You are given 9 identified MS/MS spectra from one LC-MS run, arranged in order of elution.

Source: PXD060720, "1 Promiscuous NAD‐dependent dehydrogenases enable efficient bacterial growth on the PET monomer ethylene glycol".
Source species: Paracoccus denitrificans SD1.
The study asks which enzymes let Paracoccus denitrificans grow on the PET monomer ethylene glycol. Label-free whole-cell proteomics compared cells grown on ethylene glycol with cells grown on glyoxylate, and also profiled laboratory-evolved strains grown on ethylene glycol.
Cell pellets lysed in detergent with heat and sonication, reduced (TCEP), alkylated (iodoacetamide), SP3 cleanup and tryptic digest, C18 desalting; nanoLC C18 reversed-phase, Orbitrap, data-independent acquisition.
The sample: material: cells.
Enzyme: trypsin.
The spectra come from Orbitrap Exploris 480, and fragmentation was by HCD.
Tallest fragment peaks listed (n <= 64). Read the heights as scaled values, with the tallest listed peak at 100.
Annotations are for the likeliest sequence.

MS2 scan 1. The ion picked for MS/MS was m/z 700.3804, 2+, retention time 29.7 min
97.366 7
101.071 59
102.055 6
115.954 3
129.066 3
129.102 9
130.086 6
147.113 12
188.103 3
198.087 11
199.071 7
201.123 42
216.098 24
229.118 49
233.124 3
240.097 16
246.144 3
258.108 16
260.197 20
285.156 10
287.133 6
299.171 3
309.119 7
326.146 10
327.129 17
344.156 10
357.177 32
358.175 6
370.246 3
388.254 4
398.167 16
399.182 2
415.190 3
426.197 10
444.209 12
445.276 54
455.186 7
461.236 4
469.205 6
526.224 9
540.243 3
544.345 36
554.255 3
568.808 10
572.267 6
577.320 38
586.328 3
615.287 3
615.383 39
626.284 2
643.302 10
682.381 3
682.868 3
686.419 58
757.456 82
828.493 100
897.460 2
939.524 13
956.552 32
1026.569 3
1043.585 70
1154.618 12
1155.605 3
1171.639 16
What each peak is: y1 +K at 147.113, y2 +I at 260.197, y3 +Q at 388.254, y4 +G at 445.276, y5 +V at 544.345, y6 +A at 615.383, y7 +A at 686.419, y8 +A at 757.456, y9 +A at 828.493, y10 +Q at 956.552, y11 +S at 1043.585, y12 +Q at 1171.639, y12^2+ at 586.328, b2 +VE at 229.118, b3 +Q at 357.177, b4 +S at 444.209, b5 +Q at 572.267, b6 +A at 643.302, y1-H2O at 129.102, y1-NH3 at 130.086, y3-H2O at 370.246, y10-NH3 at 939.524, y12-NH3 at 1154.618, y12-H2O^2+ at 577.320, b4-H2O at 426.197, b5-H2O at 554.255, b6-NH3 at 626.284, a2 at 201.123, internal-QS-CO at 188.103, internal-QS-H2O at 198.087, internal-QS at 216.098, internal-EQ-H2O at 240.097, internal-EQ at 258.108, internal-VGQ at 285.156, internal-SQA at 287.133, internal-GQI at 299.171, internal-QSQ-H2O at 326.146, internal-QSQ at 344.156, Imm-Q at 101.071, Imm-E at 102.055
Possible sequences:
- VEQSQAAAAVGQIK | confident

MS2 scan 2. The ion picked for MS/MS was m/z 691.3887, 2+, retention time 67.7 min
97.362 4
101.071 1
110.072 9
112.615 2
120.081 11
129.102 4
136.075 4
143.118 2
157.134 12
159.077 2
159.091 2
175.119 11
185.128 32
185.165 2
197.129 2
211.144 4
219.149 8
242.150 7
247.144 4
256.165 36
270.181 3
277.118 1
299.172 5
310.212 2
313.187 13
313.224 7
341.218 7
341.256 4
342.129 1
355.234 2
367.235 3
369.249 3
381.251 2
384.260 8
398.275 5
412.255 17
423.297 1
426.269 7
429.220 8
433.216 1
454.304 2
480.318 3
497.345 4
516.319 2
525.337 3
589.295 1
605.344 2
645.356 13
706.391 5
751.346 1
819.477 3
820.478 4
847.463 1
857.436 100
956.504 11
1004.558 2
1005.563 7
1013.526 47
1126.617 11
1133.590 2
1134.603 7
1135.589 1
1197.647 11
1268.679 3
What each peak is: y1 +R at 175.119, y4 +LVE at 516.319, y5 +E at 645.356, y7 +PD at 857.436, y7^2+ at 429.220, y8 +V at 956.504, y9 +G at 1013.526, y10 +L at 1126.617, y11 +A at 1197.647, y12 +A at 1268.679, b2 +IA at 185.128, b3 +A at 256.165, b4 +L at 369.249, b5 +G at 426.269, b6 +V at 525.337, a2 at 157.134, a4 at 341.256, a5 at 398.275, a6 at 497.345, internal-VP at 197.129, internal-ALG at 242.150, internal-LGV at 270.181, internal-AALG at 313.187, internal-ALGV at 341.218, internal-PDE at 342.129, internal-LGVP at 367.235
Possible sequences:
- IAALGVPDELVER | confident

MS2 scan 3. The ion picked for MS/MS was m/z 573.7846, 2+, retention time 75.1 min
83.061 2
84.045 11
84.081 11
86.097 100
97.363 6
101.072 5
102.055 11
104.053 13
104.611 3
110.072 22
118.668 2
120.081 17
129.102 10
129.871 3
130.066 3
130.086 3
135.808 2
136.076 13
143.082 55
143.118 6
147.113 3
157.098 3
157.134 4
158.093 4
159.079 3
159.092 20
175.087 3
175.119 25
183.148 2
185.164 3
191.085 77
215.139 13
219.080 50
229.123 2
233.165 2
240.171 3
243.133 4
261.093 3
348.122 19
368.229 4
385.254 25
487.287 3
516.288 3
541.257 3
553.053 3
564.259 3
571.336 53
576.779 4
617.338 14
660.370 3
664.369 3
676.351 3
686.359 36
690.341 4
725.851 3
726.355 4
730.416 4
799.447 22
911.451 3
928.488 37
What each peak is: y1 +R at 175.119, y3 +PL at 385.254, y4 +W at 571.336, y5 +D at 686.359, y6 +I at 799.447, y7 +E at 928.488, b2 +SM at 219.080, b3 +E at 348.122, y1-NH3 at 158.093, y3-NH3 at 368.229, a2 at 191.085, internal-EI-CO at 215.139, internal-EI at 243.133, internal-ME at 261.093, Imm-E-H2O at 84.045, Imm-L/I at 86.097, Imm-E at 102.055, Imm-M at 104.053, Imm-W at 159.092
Possible sequences:
- SMEIDWPLR | confident

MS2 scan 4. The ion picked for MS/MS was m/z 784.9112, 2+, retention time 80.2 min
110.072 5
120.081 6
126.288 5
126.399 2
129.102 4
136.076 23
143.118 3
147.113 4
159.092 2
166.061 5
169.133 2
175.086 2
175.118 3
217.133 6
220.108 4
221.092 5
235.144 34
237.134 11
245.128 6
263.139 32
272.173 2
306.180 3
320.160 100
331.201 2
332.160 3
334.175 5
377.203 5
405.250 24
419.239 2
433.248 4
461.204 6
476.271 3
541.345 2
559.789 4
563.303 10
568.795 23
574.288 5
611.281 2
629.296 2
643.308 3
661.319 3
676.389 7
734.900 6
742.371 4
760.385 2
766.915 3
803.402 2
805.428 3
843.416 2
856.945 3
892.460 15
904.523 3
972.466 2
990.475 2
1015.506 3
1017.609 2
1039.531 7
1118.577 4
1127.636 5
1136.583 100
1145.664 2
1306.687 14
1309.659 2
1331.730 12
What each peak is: y1 +K at 147.113, y3 +TE at 377.203, y4 +V at 476.271, y5 +S at 563.303, y6 +I at 676.389, y7 +E at 805.428, y8 +S at 892.460, y9 +F at 1039.531, y10 +P at 1136.583, y10^2+ at 568.795, y12 +GL at 1306.687, b2 +VY at 263.139, b3 +G at 320.160, b4 +L at 433.248, y1-H2O at 129.102, y10-H2O at 1118.577, y10-H2O^2+ at 559.789, b2-H2O at 245.128, a2 at 235.144, a4 at 405.250, internal-YG at 221.092, internal-PFS at 332.160, internal-YGL at 334.175, internal-PFSE at 461.204, internal-PFSEI at 574.288, internal-PFSEIS at 661.319, Imm-F at 120.081, Imm-Y at 136.076
Possible sequences:
- VYGLPFSEISVTEK | confident

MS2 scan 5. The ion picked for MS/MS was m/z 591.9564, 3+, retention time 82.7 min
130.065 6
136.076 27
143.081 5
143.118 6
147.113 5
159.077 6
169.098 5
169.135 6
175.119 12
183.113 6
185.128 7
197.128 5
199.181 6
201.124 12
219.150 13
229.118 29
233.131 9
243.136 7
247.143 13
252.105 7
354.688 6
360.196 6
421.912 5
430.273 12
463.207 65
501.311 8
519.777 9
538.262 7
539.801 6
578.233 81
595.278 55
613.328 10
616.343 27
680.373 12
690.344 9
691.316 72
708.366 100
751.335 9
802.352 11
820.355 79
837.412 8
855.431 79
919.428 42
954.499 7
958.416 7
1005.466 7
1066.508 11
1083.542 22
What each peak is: y1 +R at 175.119, y4 +GAG at 360.196, y5 +C at 463.207, y6 +D at 578.233, y7 +I at 691.316, y8 +E at 820.355, y9 +V at 919.428, y10 +F at 1066.508, b5 at 538.262, b6 +G at 595.278, b7 +I at 708.366, b7^2+ at 354.688, b8 +F at 855.431, b9 +V at 954.499, b10 +E at 1083.542, y8-H2O at 802.352, b7-H2O at 690.344, b8-H2O at 837.412, a7 at 680.373, internal-GT at 159.077, internal-VE-CO at 201.124, internal-FV-CO at 219.150, internal-VE at 229.118, internal-FV at 247.143
Possible sequences:
- HGTELGIFVEIDCGAGR | fairly confident

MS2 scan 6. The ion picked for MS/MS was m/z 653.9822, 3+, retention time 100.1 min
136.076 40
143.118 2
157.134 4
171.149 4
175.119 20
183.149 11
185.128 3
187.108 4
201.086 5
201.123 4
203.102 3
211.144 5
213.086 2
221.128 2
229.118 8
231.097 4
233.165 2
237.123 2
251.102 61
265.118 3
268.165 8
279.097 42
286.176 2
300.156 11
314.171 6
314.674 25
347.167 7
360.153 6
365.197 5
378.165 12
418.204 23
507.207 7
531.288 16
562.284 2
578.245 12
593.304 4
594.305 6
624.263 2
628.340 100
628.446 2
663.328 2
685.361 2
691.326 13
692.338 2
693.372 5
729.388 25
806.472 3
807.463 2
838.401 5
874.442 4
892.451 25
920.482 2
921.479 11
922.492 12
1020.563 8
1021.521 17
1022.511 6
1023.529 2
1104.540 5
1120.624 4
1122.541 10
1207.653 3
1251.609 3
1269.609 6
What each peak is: y1 +R at 175.119, y3 +GD at 347.167, y4 +A at 418.204, y5 +L at 531.288, y6 +P at 628.340, y6^2+ at 314.674, y7 +T at 729.388, y7^2+ at 365.197, y8 +Y at 892.451, y10 +TE at 1122.541, y11 +F at 1269.609, b2 +DY at 279.097, b3 +V at 378.165, b4 +E at 507.207, b5 +A at 578.245, b6 +L at 691.326, b7 +F at 838.401, y8-H2O at 874.442, y10-H2O at 1104.540, y11-H2O at 1251.609, b3-H2O at 360.153, a2 at 251.102, internal-AL-CO at 157.134, internal-PL-CO at 183.149, internal-AL at 185.128, internal-EA at 201.086, internal-VE-CO at 201.123, internal-TE-CO at 203.102, internal-PL at 211.144, internal-TE-H2O at 213.086, internal-VE at 229.118, internal-TE at 231.097, internal-YT-CO at 237.123, internal-YT at 265.118, internal-VEA at 300.156, internal-EAL at 314.171, Imm-Y at 136.076
Possible sequences:
- DYVEALFTEYTPLAGDR | confident

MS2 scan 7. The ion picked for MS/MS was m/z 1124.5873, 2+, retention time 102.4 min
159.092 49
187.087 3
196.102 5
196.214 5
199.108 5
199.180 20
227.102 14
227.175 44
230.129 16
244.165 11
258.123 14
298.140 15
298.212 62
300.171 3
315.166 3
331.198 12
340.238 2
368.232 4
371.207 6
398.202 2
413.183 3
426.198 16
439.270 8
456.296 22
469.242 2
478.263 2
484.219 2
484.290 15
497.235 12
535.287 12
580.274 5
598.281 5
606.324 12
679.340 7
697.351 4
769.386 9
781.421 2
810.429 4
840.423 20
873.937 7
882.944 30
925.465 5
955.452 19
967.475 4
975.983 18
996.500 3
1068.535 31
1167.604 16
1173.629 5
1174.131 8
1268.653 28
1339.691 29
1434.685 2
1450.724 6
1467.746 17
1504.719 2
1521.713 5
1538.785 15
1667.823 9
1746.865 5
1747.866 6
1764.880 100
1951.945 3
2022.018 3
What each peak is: y2 +PK at 244.165, y3 +S at 331.198, y4 +F at 478.263, y5 +G at 535.287, y6 +A at 606.324, y7 +Y at 769.386, y8 +A at 840.423, y9 +D at 955.452, y10 +L at 1068.535, y11 +V at 1167.604, y12 +T at 1268.653, y13 +A at 1339.691, y14 +Q at 1467.746, y15 +A at 1538.785, y16 +E at 1667.823, y17 +P at 1764.880, y17^2+ at 882.944, y18^2+ +W at 975.983, b2 +LI at 227.175, b3 +A at 298.212, b4 +W at 484.290, b7 +PEA at 781.421, y14-NH3 at 1450.724, y17-H2O at 1746.865, y17-NH3 at 1747.866, y17-H2O^2+ at 873.937, y18-NH3^2+ at 967.475, a2 at 199.180, a4 at 456.296, internal-PE-CO at 199.108, internal-PE at 227.102, internal-AW-CO at 230.129, internal-AW at 258.123, internal-PEA at 298.140, internal-IAW at 371.207, internal-WPE at 413.183, internal-PEAQ at 426.198, internal-AWPE at 484.219, internal-PEAQA at 497.235, internal-PEAQAT at 598.281, Imm-W at 159.092
Possible sequences:
- LIAWPEAQATVLDAYAGFSPK | confident

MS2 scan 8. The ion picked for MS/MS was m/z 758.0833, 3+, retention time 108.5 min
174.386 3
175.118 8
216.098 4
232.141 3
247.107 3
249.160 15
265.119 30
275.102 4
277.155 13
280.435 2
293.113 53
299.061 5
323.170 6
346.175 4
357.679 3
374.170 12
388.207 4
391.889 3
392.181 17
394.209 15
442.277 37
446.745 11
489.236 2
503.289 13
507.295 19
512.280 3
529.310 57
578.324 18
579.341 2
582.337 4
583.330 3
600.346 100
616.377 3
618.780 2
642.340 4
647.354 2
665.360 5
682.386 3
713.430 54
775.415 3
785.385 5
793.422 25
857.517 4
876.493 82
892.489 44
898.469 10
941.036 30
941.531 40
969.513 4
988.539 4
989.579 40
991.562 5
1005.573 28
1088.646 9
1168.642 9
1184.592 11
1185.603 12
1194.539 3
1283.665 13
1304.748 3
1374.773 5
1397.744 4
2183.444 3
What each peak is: y1 +R at 175.118, y2 +G at 232.141, y4 +PL at 442.277, y5 +S at 529.310, y6 +A at 600.346, y7 +L at 713.430, y8 +Y at 876.493, y9 +L at 989.579, y10 +V at 1088.646, y13 +ASQ at 1374.773, y18^2+ at 941.036, b2 +EY at 293.113, b3 +V at 392.181, b4 +P at 489.236, b7 +PQA at 785.385, b8 +I at 898.469, b9 +A at 969.513, b11 +SQ at 1184.592, b12 +V at 1283.665, y5-NH3 at 512.280, y6-H2O at 582.337, b2-H2O at 275.102, b3-H2O at 374.170, a2 at 265.119, internal-SQ at 216.098, internal-LY-CO at 249.160, internal-LY at 277.155, internal-PPQ at 323.170, internal-PPQA at 394.209, internal-PPQAI at 507.295, y18^2+ 13C at 941.531, b11 13C at 1185.603
Possible sequences:
- EYVPPQAIASQVLYLASPLGR | confident

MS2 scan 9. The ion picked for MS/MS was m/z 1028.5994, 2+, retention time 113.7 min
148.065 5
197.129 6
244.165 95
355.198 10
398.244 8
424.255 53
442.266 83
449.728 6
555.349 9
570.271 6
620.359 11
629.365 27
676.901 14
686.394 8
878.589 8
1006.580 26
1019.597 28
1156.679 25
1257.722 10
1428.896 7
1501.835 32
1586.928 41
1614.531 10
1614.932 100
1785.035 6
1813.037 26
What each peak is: y2 +PK at 244.165, y4 +PT at 442.266, y5 +I at 555.349, y6 +M at 686.394, b8 at 878.589, b10 +YD at 1156.679, b11 +T at 1257.722, b11^2+ at 629.365, b13 +LM at 1501.835, b14 +I at 1614.932, b16 +PT at 1813.037, y4-H2O at 424.255, b11-H2O^2+ at 620.359, b12-H2O^2+ at 676.901, a14 at 1586.928, a16 at 1785.035, p-H2O^2+ at 1019.597
Possible sequences:
- RLPIVSLVYDTLMIPTPK | fairly confident